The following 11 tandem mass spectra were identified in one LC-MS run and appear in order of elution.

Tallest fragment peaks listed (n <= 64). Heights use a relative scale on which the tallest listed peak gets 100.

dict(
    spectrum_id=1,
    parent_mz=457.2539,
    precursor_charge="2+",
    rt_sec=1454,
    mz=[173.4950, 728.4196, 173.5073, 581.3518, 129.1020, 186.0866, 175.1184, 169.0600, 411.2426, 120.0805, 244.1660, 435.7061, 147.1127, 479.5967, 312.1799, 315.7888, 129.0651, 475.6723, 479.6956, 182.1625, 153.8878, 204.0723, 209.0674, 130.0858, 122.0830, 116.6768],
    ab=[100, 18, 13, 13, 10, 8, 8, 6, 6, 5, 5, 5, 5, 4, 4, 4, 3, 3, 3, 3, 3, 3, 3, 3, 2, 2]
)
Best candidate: GQFGIVHR
Conf.: almost certain
Lower-ranked matches: none
Residues the ladder does not order: G1-Q2, G4-I5
Matched peaks: y6+ (728.4196); y5+ (581.3518); b2+ (186.0866); y1+ (175.1184); b2-NH3+ (169.0600); y3+ (411.2426); Imm-F (120.0805); y2+ (312.1799)

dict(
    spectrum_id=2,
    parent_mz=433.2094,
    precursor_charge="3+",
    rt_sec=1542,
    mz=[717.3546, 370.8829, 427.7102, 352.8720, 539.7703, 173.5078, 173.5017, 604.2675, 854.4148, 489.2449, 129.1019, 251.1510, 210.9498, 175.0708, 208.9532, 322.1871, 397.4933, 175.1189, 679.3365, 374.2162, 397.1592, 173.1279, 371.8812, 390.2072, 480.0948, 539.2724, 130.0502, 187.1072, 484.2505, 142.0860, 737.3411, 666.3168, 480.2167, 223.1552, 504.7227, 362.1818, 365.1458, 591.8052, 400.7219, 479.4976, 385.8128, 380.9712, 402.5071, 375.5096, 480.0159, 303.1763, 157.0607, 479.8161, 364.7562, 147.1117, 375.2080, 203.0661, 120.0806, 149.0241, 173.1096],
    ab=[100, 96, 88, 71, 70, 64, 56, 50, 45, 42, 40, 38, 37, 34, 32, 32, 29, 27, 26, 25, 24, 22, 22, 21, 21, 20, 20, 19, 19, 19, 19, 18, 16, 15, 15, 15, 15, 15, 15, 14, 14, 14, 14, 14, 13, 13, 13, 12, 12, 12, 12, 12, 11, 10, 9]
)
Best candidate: DSQLHLDDAQR
Conf.: almost certain
Lower-ranked matches: none
Residues the ladder does not order: none
Matched peaks: y6+ (717.3546); y7++ (427.7102); y9-NH3++ (539.7703); y5+ (604.2675); y7+ (854.4148); y4+ (489.2449); a2+ (175.0708); y1+ (175.1189); y3+ (374.2162); y9-H2O++ (539.2724); y8++ (484.2505); y10++ (591.8052); y2+ (303.1763); b2+ (203.0661)

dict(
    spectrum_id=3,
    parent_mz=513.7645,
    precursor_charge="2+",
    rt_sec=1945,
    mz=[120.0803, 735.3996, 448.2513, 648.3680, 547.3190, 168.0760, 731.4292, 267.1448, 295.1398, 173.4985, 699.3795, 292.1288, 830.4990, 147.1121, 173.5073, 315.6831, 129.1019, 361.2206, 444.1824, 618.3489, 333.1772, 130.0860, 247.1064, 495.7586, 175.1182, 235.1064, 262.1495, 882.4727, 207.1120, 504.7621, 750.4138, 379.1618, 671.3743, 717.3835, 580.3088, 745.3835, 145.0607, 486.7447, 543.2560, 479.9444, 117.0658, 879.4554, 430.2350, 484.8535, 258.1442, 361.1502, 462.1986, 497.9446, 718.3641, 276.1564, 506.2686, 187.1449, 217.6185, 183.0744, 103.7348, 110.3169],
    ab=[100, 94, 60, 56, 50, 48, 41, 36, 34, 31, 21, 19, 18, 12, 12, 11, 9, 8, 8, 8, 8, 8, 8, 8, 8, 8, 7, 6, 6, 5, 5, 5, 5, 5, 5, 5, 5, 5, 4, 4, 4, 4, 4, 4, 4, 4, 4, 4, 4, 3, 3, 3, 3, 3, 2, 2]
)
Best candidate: SGFSTVSVSR
Conf.: almost certain
Lower-ranked matches: none
Residues the ladder does not order: S1-G2
Matched peaks: Imm-F (120.0803); y7+ (735.3996); y4+ (448.2513); y6+ (648.3680); y5+ (547.3190); b3+ (292.1288); y6-H2O++ (315.6831); y3+ (361.2206); y1+ (175.1182); internal FS (235.1064); y2+ (262.1495); y8+ (882.4727); internal FS-CO (207.1120); prec-H2O++ (504.7621); b4+ (379.1618); y7-H2O+ (717.3835); b2+ (145.0607); a2+ (117.0658); b4-H2O+ (361.1502); b5-H2O+ (462.1986)

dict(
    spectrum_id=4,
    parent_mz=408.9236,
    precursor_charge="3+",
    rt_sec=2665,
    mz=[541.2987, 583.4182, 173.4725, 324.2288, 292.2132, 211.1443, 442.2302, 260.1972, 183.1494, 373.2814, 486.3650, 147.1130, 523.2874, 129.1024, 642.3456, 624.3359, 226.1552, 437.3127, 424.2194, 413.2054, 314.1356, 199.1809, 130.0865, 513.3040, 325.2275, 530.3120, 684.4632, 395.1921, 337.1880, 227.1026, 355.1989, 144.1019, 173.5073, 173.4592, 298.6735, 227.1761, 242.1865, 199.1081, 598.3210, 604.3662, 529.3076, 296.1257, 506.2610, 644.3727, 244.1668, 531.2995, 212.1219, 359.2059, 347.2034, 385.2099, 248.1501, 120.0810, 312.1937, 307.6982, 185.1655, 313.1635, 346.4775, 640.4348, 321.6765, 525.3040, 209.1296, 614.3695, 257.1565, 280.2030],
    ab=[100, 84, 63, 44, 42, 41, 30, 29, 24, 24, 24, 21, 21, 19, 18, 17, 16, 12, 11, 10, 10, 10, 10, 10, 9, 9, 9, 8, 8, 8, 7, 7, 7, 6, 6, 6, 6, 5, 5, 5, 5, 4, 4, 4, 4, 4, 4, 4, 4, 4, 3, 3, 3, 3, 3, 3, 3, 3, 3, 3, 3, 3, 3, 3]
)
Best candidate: KPESVTPLILK
Conf.: almost certain
Lower-ranked matches: none
Residues the ladder does not order: K1-P2
Matched peaks: b5+ (541.2987); y5+ (583.4182); internal PLI (324.2288); y5++ (292.2132); internal PL (211.1443); b4+ (442.2302); y2+ (260.1972); internal PL-CO (183.1494); y3+ (373.2814); y4+ (486.3650); y1+ (147.1130); b5-H2O+ (523.2874); y1-H2O+ (129.1024); b6+ (642.3456); b6-H2O+ (624.3359); b2+ (226.1552); internal PLIL (437.3127); b4-H2O+ (424.2194); internal PESV (413.2054); internal PES (314.1356); internal LI-CO (199.1809); y1-NH3+ (130.0865); a5+ (513.3040); y6+ (684.4632); b3-H2O+ (337.1880); internal PE (227.1026); b3+ (355.1989); internal LI (227.1761); y2-H2O+ (242.1865); internal TP (199.1081); internal PES-H2O (296.1257); internal SVTP (385.2099); internal TPL (312.1937); b6-NH3++ (313.1635); b6++ (321.6765); b2-NH3+ (209.1296)

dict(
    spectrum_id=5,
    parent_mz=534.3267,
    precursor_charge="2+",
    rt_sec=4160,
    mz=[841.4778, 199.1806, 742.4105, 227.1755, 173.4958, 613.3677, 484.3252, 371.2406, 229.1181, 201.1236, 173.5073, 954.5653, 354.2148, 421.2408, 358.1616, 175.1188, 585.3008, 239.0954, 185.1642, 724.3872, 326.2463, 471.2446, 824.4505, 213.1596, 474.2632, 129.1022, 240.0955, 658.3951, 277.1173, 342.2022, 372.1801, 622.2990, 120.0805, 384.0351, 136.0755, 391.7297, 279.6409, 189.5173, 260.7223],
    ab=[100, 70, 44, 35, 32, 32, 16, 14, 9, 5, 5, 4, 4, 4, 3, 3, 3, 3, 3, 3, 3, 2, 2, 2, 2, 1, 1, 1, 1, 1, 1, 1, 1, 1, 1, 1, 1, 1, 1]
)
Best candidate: LIVEELPVR
Conf.: almost certain
Lower-ranked matches: none
Residues the ladder does not order: P7-V8
Matched peaks: y7+ (841.4778); a2+ (199.1806); y6+ (742.4105); b2+ (227.1755); y5+ (613.3677); y4+ (484.3252); y3+ (371.2406); internal VE (229.1181); internal VE-CO (201.1236); y8+ (954.5653); y3-NH3+ (354.2148); y7++ (421.2408); internal VEE (358.1616); y1+ (175.1188); internal IV-CO (185.1642); b3+ (326.2463); internal IVEE (471.2446); y7-NH3+ (824.4505); internal IV (213.1596); internal IVE (342.2022); internal EEL (372.1801)

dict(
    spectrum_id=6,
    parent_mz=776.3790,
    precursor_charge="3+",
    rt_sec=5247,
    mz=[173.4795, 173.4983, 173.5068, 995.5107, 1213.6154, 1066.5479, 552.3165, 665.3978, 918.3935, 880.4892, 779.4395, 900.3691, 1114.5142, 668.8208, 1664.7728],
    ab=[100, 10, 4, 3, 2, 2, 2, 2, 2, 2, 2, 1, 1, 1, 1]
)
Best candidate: EC[Carboxymethyl]LEKQEPVFADTNIYTLR
Conf.: highly likely
Lower-ranked matches: none
Residues the ladder does not order: E1-E7, P8-V9, Y16-R19
Matched peaks: y8+ (995.5107); y10+ (1213.6154); y9+ (1066.5479); y4+ (552.3165); y5+ (665.3978); b7+ (918.3935); y7+ (880.4892); y6+ (779.4395); b7-H2O+ (900.3691); b9+ (1114.5142)

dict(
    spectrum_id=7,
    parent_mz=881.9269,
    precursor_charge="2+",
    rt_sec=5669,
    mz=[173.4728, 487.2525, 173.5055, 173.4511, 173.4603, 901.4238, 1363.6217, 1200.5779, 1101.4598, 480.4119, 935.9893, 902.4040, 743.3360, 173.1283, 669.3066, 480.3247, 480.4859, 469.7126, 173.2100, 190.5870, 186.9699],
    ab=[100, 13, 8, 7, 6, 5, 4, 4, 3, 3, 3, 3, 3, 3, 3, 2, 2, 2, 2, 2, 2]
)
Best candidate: SIAQYWLGC[Carboxymethyl]PVPDQK
Conf.: highly likely
Lower-ranked matches: none
Residues the ladder does not order: S1-Q4, W6-L7, G8-V11, P12-K15
Matched peaks: y4+ (487.2525); y8+ (901.4238); y11+ (1363.6217); y10+ (1200.5779); a2+ (173.1283)

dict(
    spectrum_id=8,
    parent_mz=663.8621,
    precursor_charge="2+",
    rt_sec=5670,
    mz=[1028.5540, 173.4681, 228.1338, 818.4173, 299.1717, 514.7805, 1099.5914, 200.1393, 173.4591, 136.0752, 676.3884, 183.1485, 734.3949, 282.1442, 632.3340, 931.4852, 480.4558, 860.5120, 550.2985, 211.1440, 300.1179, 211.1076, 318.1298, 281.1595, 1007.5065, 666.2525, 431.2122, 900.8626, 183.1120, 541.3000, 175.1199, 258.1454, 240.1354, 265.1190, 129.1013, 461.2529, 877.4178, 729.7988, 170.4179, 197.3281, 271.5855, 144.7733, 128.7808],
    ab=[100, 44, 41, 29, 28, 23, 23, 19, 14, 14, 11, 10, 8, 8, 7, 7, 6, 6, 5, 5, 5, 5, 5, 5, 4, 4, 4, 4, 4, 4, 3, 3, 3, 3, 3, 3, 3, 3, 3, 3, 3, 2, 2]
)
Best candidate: NLAPIWEQLSR
Conf.: almost certain
Lower-ranked matches: none
Residues the ladder does not order: N1-L2, P4-I5, E7-S10
Matched peaks: y8+ (1028.5540); b2+ (228.1338); y6+ (818.4173); b3+ (299.1717); y8++ (514.7805); y9+ (1099.5914); a2+ (200.1393); internal PI-CO (183.1485); b3-NH3+ (282.1442); y5+ (632.3340); y9++ (550.2985); internal PI (211.1440); b2-NH3+ (211.1076); b3-H2O+ (281.1595); y1+ (175.1199)

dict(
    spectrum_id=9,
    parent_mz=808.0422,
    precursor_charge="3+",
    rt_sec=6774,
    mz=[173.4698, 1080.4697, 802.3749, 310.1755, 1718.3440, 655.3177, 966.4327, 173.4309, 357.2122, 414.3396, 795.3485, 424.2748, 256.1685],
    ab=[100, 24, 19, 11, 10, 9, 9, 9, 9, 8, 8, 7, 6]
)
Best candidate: AALTITGAQAEDEADYFC[Carboxymethyl]ALYK
Conf.: highly likely
Lower-ranked matches: none
Residues the ladder does not order: A1-L3, I5-A14, D15-Y16, C18-L20, Y21-K22
Matched peaks: y8+ (1080.4697); y6+ (802.3749); y2+ (310.1755); y5+ (655.3177); b4+ (357.2122); b3+ (256.1685)

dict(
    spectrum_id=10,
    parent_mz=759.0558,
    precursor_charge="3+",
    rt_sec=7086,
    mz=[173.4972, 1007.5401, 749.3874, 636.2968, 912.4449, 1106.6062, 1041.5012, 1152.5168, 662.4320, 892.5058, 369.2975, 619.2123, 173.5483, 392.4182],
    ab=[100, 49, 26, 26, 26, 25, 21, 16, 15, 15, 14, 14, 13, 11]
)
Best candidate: VPLILGSPDDVQEYLTC[Carboxymethyl]VQK
Conf.: highly likely
Lower-ranked matches: none
Residues the ladder does not order: V1-D9, T16-K20
Matched peaks: b10+ (1007.5401); y6+ (749.3874); y5+ (636.2968); y7+ (912.4449); b11+ (1106.6062); y8+ (1041.5012); y9-NH3+ (1152.5168); b7-H2O+ (662.4320); b9+ (892.5058)

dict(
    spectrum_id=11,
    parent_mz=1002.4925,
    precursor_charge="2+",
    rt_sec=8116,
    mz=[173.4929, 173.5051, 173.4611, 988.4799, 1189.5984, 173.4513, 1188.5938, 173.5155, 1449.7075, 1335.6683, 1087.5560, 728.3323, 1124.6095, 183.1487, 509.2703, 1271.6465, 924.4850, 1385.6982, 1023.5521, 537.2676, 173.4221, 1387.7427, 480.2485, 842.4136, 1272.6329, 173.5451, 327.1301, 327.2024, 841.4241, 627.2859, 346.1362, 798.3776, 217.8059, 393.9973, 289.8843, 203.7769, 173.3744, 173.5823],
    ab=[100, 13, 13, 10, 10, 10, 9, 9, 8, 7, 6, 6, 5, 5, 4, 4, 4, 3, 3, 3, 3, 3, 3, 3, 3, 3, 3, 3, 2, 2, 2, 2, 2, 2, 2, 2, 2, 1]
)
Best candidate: EASGPINFTVFLTM[Oxidation]FGEK
Conf.: almost certain
Lower-ranked matches: none
Residues the ladder does not order: E1-I6, F15-K18
Matched peaks: y8+ (988.4799); y10+ isotope (1189.5984); y10+ (1188.5938); y12+ (1449.7075); y11+ (1335.6683); y9+ (1087.5560); y6+ (728.3323); y10-CH4SO+ (1124.6095); y8-CH4SO+ (924.4850); y9-CH4SO+ (1023.5521); b6-H2O+ (537.2676); y4+ (480.2485); b4-H2O+ (327.1301); y7+ (841.4241); y5+ (627.2859); b8-H2O+ (798.3776)

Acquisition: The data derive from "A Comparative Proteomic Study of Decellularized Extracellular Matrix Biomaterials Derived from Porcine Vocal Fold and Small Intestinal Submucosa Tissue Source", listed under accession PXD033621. Sample from Sus scrofa. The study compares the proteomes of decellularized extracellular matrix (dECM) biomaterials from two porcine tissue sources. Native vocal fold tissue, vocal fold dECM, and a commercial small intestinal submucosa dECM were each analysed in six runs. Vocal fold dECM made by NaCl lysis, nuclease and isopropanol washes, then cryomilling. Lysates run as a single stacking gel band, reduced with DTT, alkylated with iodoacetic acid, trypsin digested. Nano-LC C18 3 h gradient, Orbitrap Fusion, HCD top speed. Sample details: material: vocal fold; treatment: native (not decellularized). The digest was prepared with trypsin. Data acquired on Orbitrap Fusion.